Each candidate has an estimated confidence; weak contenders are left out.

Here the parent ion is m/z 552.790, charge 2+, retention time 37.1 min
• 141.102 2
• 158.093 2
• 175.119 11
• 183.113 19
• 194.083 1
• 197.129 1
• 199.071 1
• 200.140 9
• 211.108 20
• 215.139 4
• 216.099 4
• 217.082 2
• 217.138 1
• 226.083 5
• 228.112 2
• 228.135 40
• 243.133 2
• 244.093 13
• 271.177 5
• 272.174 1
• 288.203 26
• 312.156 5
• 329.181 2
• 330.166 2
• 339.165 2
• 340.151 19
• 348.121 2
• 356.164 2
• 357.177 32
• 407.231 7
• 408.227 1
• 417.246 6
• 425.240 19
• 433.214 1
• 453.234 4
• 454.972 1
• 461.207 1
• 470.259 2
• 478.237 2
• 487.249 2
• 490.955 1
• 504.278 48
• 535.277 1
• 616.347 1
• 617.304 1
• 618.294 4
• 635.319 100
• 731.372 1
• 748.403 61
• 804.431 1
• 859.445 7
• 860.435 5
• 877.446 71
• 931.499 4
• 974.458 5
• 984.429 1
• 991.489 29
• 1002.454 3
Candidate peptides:
#1 LNELMSQ(deam)IR (99%)
Modified residues: deamidation on Q7; Theoretical neutral mass: 1103.5645 Da; Backbone bonds with an ion: 8 of 8; From protein: Nucleoporin p54 (NUP54, Q7Z3B4); Residues: 431-439; Species: Homo sapiens; Order not shown by the fragments: none
Fragment matches: 158.093 = y1-NH3 | 175.119 = y1 | 199.071 = int(SQ(deam)-H2O) | 200.140 = a2 | 211.108 = b2-NH3 | 215.139 = int(EL-CO) | 216.099 = int(NE-CO) | 217.082 = int(SQ(deam)) | 226.083 = int(NE-H2O) | 228.135 = b2 | 243.133 = int(EL) | 244.093 = int(NE) | 271.177 = y2-NH3 | 288.203 = y2 | 312.156 = int(SQ(deam)I-H2O) | 329.181 = a3 | 330.166 = int(SQ(deam)I) | 339.165 = b3-H2O | 340.151 = b3-NH3 | 348.121 = int(MSQ(deam)) | 357.177 = b3 | 417.246 = y3 | 453.234 = b4-NH3 | 461.207 = int(ELMS) | 470.259 = b4 | 487.249 = y4-NH3 | 504.278 = y4 | 617.304 = y5-H2O | 618.294 = y5-NH3 | 635.319 = y5 | 731.372 = y6-NH3 | 748.403 = y6 | 877.446 = y7 | 974.458 = y8-NH3 | 991.489 = y8

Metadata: The sample originates from Homo sapiens. The peptides result from digestion with trypsin. Fragmentation method: HCD.